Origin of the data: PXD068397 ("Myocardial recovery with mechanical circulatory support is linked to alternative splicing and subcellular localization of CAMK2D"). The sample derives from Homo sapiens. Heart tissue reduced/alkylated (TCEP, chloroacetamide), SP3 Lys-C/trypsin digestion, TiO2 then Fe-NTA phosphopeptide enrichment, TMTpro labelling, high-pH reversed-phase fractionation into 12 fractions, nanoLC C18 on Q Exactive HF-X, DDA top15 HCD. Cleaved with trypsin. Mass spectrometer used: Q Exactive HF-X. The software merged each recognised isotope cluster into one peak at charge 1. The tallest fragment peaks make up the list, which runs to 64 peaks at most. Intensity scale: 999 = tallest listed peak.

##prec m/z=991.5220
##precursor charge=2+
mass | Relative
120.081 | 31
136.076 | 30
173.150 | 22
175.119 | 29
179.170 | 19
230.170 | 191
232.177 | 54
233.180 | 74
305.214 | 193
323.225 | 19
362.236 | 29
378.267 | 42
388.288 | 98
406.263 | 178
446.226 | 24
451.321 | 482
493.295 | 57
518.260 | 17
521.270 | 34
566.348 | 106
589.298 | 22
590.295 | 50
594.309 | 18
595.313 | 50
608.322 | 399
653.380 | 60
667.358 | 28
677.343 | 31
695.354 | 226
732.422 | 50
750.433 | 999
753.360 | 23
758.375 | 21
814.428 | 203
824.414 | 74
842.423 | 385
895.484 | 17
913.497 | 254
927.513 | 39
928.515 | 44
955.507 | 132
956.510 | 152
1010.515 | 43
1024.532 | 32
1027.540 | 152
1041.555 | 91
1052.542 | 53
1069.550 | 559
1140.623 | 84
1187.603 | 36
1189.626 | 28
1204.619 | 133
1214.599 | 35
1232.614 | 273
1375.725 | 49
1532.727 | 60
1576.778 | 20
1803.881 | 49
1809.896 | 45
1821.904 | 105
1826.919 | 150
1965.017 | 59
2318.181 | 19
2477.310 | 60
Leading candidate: (tmtpro)-TSDSFLNYPSDK(tmtpro) (very high)
Theoretical neutral mass: 1981.0290 Da
Precursor error: +0.2 ppm
Explained intensity: 78%
Bonds covered: 11 of 11
Protein match: Coiled-coil domain-containing protein 141 (CCDC141, Q6ZP82)
Taxon: Homo sapiens
Measured neutral mass: 1981.029 Da
Peaks accounted for: 750.43 (y4), 1069.55 (b7), 451.32 (y1), 608.32 (b3), 842.42 (b5), 1232.61 (b8), 913.50 (y5), 695.35 (b4), 814.43 (a5), 305.21 (whole tag), 406.26 (b1), 956.51 (b6 iso1), 1027.54 (y6), 1204.62 (a8), 955.51 (b6), 566.35 (y2), 1041.56 (a7), 1140.62 (y7), 824.41 (b5-H2O), 653.38 (y3), 493.30 (b2), 732.42 (y4-H2O), 928.52 (a6 iso1), 1010.52 (y6-NH3), 378.27 (a1), 927.51 (a6), 1214.60 (b8-H2O), 677.34 (b4-H2O), 120.08 (imm F), 136.08 (imm Y), 667.36 (a4), 1576.78 (y11), 895.48 (y5-H2O)